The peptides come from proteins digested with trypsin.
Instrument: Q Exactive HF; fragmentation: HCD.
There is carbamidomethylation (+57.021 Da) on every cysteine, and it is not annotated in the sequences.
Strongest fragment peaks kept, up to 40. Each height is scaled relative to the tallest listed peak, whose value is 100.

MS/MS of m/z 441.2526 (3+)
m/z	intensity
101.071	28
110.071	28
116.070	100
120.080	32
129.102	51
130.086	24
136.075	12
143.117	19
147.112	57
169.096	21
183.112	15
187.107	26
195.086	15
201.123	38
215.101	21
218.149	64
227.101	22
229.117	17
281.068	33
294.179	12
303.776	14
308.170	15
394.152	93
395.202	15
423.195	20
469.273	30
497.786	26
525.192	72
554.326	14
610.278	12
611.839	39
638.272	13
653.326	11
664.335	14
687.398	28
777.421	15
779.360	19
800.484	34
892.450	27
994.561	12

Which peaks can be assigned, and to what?
m/z 110.07: Imm-H
m/z 129.10: y1-H2O
m/z 130.09: y1-NH3
m/z 147.11: y1
m/z 187.11: a2
m/z 201.12: y2-NH3
m/z 215.10: b2
m/z 218.15: y2
m/z 308.17: internal LGH
m/z 423.20: internal DLGH
m/z 469.27: y8^2
m/z 497.79: y9^2
m/z 554.33: y10^2
m/z 611.84: y11^2
m/z 687.40: y6
m/z 800.48: y7
m/z 994.56: y9

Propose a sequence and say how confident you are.
VDLGHLENLIAK
Probability: 99%

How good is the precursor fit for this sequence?
Theory gives m/z 441.2540; the error is then -3.2 ppm.

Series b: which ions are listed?
b2.